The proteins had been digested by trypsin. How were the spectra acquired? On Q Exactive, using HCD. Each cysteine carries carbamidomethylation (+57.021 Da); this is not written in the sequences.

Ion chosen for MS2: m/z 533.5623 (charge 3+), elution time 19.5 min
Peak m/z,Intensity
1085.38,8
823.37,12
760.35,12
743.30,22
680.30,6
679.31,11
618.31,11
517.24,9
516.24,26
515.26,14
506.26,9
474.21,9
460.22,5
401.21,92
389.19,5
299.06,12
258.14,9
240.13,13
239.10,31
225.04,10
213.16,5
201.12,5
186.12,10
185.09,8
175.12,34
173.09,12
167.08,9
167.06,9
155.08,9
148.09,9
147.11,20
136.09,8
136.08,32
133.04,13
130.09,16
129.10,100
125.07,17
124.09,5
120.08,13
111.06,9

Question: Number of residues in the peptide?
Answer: A total of 12 residues.

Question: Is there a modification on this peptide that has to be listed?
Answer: No, none to report.

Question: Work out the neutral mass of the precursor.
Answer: The neutral mass is 1597.665 Da, from (m/z − 1.00728) × 3.

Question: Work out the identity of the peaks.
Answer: {"y1 +R": 175.12, "y3 +PE": 401.21, "y4 +D": 516.24, "y5 +Y": 679.31, "y11^2": 743.30, "b6": 760.35, "C(cam) immonium": 133.04, "Y immonium": 136.08}

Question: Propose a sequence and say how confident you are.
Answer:
- ICRESNCYDPER [99%]